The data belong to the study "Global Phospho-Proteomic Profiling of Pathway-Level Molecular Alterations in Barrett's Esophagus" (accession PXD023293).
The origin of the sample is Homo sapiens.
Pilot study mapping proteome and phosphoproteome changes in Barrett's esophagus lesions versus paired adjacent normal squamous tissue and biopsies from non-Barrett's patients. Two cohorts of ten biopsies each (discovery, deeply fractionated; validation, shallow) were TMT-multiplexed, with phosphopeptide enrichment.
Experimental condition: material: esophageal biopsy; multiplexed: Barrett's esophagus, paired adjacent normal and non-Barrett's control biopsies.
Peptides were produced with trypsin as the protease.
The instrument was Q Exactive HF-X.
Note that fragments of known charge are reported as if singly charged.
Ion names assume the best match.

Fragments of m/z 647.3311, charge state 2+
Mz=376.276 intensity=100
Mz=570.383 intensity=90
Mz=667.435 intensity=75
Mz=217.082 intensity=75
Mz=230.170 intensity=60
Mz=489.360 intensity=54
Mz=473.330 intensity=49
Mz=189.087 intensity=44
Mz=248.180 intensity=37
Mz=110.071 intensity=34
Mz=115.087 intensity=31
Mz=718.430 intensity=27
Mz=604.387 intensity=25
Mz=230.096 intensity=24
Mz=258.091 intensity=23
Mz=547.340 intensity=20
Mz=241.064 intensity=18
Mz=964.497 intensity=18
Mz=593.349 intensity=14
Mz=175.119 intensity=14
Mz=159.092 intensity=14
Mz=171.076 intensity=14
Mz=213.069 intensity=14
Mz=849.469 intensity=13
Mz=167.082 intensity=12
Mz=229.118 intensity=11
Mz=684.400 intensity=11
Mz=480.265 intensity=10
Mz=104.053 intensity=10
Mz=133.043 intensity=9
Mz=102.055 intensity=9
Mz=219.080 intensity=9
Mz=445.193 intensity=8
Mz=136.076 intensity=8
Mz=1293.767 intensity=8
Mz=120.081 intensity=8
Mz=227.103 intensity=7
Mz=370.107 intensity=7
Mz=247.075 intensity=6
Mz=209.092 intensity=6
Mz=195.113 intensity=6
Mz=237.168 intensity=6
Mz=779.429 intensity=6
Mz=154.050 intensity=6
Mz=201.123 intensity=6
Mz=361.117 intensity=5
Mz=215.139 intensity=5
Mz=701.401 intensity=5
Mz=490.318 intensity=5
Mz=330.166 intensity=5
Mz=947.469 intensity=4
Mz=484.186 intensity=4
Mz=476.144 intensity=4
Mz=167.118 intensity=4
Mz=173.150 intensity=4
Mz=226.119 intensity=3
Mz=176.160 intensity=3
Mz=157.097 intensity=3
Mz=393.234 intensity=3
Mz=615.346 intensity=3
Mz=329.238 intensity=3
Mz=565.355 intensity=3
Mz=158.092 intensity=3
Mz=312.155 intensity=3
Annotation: 376.28 is y1, 489.36 is y2, 604.39 is y3, 718.43 is y4, 849.47 is y5, 964.50 is y6, 217.08 is b2, 330.17 is b3, 445.19 is b4, 701.40 is y4-NH3, 947.47 is y6-NH3, 312.16 is b3-H2O, 189.09 is a2, 361.12 is DMN internal, 476.14 is DMND internal, 102.06 is Imm-E, 104.05 is Imm-M, 230.17 is cleaved tag
Call: SEIDMNDIK(+229.16)
Conf.: almost certain, 99%
Formula: C51[13C]4H93N12[15N]O20S
Theoretical neutral mass: 1292.6485 Da
Mass error: -0.7 ppm
Bond coverage: 7 of 8
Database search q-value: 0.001
Neutral mass: 1292.648 Da
Stretches of unproven order: S1-E2